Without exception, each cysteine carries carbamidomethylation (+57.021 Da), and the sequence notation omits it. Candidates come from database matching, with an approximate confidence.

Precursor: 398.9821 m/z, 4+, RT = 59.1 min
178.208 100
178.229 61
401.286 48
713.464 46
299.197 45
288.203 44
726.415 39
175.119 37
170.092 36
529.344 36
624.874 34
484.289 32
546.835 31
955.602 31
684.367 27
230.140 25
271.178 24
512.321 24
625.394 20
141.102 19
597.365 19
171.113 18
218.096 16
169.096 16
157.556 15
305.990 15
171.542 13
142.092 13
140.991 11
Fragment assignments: y1 at 175.12 | y2-NH3 at 271.18 | y2 at 288.20 | y3 at 401.29 | y4-NH3 at 512.32 | y4 at 529.34 | y8 2+ at 546.84 | y10 2+ at 624.87 | y6 at 713.46 | y7 at 955.60
Peptide: VNMGVHK[+114.0429]ALQILR (confidence 99%)
PTMs: a diglycine remnant of ubiquitin on K7; Molecular formula: C69H121N23O18S; Intensity explained: 40%; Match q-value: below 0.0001; Protein match: Protein FAM91A1 (FAM91A1, Q658Y4); Taxon: Homo sapiens; Observed mass: 1591.899 Da

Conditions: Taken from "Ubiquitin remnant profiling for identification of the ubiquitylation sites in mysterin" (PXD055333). Material from Homo sapiens was analysed. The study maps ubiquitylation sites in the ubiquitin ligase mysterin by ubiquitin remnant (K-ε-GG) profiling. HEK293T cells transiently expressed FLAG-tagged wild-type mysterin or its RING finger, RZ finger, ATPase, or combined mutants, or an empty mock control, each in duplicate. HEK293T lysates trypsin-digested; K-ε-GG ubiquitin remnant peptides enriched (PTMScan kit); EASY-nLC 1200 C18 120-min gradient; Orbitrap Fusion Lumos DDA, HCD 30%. Experimental condition: strain: HEK293T; material: cells; genotype: mysterin wild type overexpression; extract: K-ε-GG ubiquitin remnant peptide enrichment. The digesting enzyme was trypsin. Fragmentation was carried out by HCD, with Orbitrap Fusion Lumos as the instrument.